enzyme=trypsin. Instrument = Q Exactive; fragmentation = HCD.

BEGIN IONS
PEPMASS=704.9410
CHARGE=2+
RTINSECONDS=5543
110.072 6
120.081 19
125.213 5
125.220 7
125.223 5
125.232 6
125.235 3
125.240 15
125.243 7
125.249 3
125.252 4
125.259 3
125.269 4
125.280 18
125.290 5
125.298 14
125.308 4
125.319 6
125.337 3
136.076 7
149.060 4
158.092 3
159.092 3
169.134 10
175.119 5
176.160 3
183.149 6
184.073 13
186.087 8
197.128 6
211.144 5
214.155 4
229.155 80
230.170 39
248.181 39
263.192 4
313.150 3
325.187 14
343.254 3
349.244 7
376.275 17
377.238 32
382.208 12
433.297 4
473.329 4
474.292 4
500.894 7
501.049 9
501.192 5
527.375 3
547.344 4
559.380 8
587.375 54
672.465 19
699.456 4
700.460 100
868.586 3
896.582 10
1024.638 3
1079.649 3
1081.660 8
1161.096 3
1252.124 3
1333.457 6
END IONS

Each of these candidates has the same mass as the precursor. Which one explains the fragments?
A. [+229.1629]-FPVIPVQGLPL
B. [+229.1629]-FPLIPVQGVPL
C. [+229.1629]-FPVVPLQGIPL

B = [+229.1629]-FPLIPVQGVPL.

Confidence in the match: firm
Ion assignments: 120.081 is immonium F | 158.092 is int. QG-CO | 169.134 is int. PV-CO | 186.087 is int. QG | 197.128 is int. PV | 211.144 is y2-H2O+ | 229.155 is y2+ | 230.170 is cleaved tag | 325.187 is int. PVQ | 349.244 is a1+ | 377.238 is b1+ | 382.208 is int. PVQG | 474.292 is b2+ | 559.380 is a3+ | 587.375 is b3+ | 672.465 is a4+ | 700.460 is b4+ | 868.586 is a6+ | 896.582 is b6+ | 1024.638 is b7+ | 1081.660 is b8+